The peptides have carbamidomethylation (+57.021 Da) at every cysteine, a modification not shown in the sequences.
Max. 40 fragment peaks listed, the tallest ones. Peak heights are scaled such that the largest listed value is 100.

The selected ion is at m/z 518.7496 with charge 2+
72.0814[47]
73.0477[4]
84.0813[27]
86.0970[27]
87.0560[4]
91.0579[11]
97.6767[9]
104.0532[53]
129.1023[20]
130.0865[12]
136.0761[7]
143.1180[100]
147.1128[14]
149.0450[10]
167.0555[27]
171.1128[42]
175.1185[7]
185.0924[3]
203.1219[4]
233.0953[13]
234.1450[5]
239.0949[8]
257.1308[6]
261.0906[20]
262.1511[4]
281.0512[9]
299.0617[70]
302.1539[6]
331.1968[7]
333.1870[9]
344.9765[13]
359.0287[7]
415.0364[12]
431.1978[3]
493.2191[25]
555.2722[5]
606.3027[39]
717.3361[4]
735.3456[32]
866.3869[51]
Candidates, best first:
  AVMELCASR 99%
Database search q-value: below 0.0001 | Protein match: Uncharacterized protein (LtaPh_3633600, A0A640L0U1) | Protein's organism: Leishmania tarentolae | Measured neutral mass: 1035.485 Da | Order not fixed by the main ion series: A1-V2
Peak annotations: y1+ +R 175.1185 | y2+ +S 262.1511 | y3+ +A 333.1870 | y4+ +C 493.2191 | y5+ +L 606.3027 | y6+ +E 735.3456 | y7+ +M 866.3869 | b2+ +AV 171.1128 | b3+ +M 302.1539 | b4+ +E 431.1978 | y6-H2O+ 717.3361 | a2+ 143.1180 | int(ME-CO) 233.0953 | int(ME) 261.0906 | imm(V) 72.0814 | imm(L/I) 86.0970 | imm(M) 104.0532

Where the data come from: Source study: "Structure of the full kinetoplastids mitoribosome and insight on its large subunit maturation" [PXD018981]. Species listed for the study: Leishmania tarentolae and Trypanosoma cruzi cruzi. enzyme=trypsin. How were the spectra acquired? On Q Exactive, using HCD.